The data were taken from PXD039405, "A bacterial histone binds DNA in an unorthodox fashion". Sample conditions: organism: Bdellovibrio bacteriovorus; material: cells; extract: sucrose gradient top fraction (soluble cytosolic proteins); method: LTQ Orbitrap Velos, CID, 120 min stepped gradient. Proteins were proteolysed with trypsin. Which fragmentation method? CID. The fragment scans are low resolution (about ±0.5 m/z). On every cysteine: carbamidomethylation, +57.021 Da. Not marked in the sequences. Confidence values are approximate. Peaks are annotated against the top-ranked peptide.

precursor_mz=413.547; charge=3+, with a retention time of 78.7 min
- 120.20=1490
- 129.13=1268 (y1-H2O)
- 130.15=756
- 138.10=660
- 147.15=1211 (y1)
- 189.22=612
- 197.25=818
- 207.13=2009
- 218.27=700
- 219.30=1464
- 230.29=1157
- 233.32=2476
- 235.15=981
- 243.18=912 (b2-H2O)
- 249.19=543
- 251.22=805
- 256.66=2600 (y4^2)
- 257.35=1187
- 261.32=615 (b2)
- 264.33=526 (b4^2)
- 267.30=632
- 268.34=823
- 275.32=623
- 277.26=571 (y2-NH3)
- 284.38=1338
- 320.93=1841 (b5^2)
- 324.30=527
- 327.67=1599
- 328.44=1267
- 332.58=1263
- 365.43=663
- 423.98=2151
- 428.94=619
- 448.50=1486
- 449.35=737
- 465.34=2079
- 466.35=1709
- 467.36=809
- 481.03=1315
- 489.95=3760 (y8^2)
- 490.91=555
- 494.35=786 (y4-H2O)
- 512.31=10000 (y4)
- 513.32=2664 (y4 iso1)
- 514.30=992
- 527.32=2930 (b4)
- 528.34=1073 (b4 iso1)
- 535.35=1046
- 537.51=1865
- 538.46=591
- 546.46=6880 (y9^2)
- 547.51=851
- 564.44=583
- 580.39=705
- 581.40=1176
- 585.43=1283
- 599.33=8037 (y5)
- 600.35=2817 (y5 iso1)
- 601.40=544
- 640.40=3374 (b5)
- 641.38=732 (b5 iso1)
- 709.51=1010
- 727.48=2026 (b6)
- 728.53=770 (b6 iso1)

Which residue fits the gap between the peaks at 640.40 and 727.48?
Spacing 87.08 -> serine (S), residue mass 87.03.

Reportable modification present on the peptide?
Yes. Modification entry: oxidation on M9.

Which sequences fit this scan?
FLHEISFAM[Oxidation]K - very high